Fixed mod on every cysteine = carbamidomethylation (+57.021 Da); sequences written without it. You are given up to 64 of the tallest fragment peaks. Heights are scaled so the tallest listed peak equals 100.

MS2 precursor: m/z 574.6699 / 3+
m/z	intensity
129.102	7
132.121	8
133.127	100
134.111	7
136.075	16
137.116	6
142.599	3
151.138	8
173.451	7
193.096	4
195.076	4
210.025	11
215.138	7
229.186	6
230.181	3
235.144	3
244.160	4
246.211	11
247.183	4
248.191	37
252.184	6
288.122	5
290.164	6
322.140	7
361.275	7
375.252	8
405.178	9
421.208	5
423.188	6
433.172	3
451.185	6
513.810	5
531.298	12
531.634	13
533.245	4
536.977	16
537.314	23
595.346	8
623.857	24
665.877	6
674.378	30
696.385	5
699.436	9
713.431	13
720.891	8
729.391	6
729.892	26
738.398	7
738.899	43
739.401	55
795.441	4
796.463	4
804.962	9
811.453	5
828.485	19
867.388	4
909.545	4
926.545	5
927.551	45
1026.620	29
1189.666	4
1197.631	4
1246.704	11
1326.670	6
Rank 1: LK[+4.0251]ETGYVVER[+6.0201]PSTTK[+4.0251] 99%
PTMs: a SILAC label on K2, a heavy SILAC label on R10 and a SILAC label on K15 | Molecular formula: C69[13C]6H118[2H]8N20O25 | Calculated monoisotopic mass: 1720.9906 Da | Explained intensity: 71% | Bond coverage: 12 of 14 | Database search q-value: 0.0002 | Protein: Bcl-2-associated transcription factor 1 (BCLAF1, Q9NYF8) | Neutral mass: 1720.988 Da
Peak assignments: 133.127 is y1-H2O | 134.111 is y1-NH3 | 136.075 is Y immonium | 151.138 is y1 | 229.186 is b2-NH3 | 246.211 is b2 | 252.184 is y2 | 322.140 is int(TGY) | 375.252 is b3 | 421.208 is int(TGYV) | 451.185 is int(ETGY) | 513.810 is y9(2+) | 536.977 is y14(3+) | 537.314 is y5 | 595.346 is y10(2+) | 623.857 is y11(2+) | 665.877 is y12-NH3(2+) | 674.378 is y12(2+) | 696.385 is b6 | 699.436 is y6 | 729.892 is y13-H2O(2+) | 738.899 is y13(2+) | 739.401 is y13(2+) iso1 | 795.441 is b7 | 804.962 is y14(2+) | 811.453 is y7-NH3 | 828.485 is y7 | 909.545 is y8-H2O | 927.551 is y8 | 1026.620 is y9 | 1189.666 is y10 | 1246.704 is y11

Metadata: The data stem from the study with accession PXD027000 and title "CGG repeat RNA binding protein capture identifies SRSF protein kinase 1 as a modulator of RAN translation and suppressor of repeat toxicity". The sample was obtained from Homo sapiens. Conditions of this sample: strain: HEK293T; material: cells; extract: FLAG pull-down of PP7-tagged RNA. Proteins were cut into peptides with trypsin. These are HCD spectra acquired on Orbitrap Fusion.